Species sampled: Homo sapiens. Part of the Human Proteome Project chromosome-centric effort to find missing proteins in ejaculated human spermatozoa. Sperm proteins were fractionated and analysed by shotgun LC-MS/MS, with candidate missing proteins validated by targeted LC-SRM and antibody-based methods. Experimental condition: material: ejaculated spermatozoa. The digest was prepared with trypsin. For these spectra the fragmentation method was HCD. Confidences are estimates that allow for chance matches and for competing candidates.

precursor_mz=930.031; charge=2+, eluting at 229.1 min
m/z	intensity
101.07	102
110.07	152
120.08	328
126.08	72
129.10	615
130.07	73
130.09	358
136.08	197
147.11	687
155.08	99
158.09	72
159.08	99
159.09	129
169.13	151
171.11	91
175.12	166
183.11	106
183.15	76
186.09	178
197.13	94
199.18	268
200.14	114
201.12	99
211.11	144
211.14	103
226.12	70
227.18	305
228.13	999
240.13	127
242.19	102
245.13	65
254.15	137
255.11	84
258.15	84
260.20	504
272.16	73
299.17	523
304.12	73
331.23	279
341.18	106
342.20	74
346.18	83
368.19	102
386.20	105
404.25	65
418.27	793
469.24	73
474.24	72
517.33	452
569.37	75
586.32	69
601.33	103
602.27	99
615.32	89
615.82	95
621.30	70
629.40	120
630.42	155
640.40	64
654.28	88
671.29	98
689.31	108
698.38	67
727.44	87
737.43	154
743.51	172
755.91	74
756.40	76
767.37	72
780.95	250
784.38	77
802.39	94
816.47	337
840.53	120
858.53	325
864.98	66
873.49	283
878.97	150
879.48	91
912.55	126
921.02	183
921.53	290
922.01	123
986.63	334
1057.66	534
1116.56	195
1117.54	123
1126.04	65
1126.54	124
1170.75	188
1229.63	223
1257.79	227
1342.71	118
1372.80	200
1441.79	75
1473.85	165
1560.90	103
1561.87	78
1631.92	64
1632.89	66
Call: INASTDSLAKDLIVSALK
ID confidence: 99%
PTMs: none
Chemical formula: C81H143N21O28
Calculated monoisotopic mass: 1858.0411 Da
Bond coverage: 17 of 17
Organism: Homo sapiens
Measured neutral mass: 1858.047 Da
Order not fixed by the main ion series: none
Interpreted peaks: y1-H2O+ 129.10; y1-NH3+ 130.09; y1+ 147.11; int(NA-CO) 158.09; int(AS) 159.08; int(SL-H2O) 183.11; int(NA) 186.09; int(LI-CO) 199.18; a2+ 200.14; int(SL) 201.12; b2-NH3+ 211.11; int(LI) 227.18; b2+ 228.13; int(VSA-H2O) 240.13; y2-H2O+ 242.19; int(SLA-H2O) 254.15; int(VSA) 258.15; y2+ 260.20; int(SLA) 272.16; b3+ 299.17; int(STD) 304.12; y3+ 331.23; int(DLI) 342.20; b4-H2O+ 368.19; b4+ 386.20; y4+ 418.27; b5-H2O+ 469.24; y5+ 517.33; b6+ 602.27; b12++ 615.32; b12++ isotope 615.82; y12++ 629.40; y6+ 630.42; b7-H2O+ 671.29; b7+ 689.31; y14++ 737.43; y7+ 743.51; b15-H2O++ 755.91; b15-NH3++ 756.40; y15++ 780.95; b8-H2O+ 784.38; b8+ 802.39; y16++ 816.47; y8-H2O+ 840.53; y8+ 858.53; y17-NH3++ 864.98; y17++ 873.49; precursor-H2O++ 921.02; precursor-NH3++ 921.53; y9+ 986.63; y10+ 1057.66; b11+ 1116.56; y11+ 1170.75; b12+ 1229.63; y12+ 1257.79; b13+ 1342.71; y13+ 1372.80; b14+ 1441.79; y14+ 1473.85; y15+ 1560.90; y16+ 1631.92